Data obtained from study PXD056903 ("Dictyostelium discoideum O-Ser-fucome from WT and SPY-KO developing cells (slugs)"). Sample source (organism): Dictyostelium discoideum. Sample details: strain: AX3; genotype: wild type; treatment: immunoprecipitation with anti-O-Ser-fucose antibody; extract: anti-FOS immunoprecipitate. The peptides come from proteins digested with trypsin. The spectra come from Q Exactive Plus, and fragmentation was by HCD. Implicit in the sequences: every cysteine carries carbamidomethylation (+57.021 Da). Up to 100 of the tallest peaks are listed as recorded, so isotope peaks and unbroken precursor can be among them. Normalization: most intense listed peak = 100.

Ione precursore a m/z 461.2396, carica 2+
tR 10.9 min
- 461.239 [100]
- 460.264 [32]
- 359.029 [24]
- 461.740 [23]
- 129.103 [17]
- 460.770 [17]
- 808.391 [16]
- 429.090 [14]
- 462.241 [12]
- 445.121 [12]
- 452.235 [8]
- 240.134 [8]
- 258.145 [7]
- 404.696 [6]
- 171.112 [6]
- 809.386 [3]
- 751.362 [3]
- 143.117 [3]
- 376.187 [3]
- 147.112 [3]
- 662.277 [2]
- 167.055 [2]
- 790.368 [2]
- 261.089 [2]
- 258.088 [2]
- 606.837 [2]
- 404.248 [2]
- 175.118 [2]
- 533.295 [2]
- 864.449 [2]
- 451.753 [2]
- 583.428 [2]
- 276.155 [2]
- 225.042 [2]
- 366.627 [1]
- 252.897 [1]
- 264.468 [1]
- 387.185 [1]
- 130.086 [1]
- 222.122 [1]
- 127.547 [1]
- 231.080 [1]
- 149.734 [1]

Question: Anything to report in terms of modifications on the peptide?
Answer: The answer is no.

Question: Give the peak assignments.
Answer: y1-H2O at 129.103, y1-NH3 at 130.086, a2 at 143.117, y1 at 147.112, b2 at 171.112, b3-H2O at 240.134, b3 at 258.145, ME internal at 261.089, y2 at 276.155, y6(2+) at 376.187, EKE internal at 387.185, y3 at 404.248, y7(2+) at 404.696, p-H2O(2+) at 452.235, p(2+) at 461.239, p(2+) 13C at 461.740, p(2+) 13C2 at 462.241, y4 at 533.295, y6 at 751.362, y7-H2O at 790.368, y7 at 808.391

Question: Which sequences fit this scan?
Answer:
1. LGSMEKEK, 99%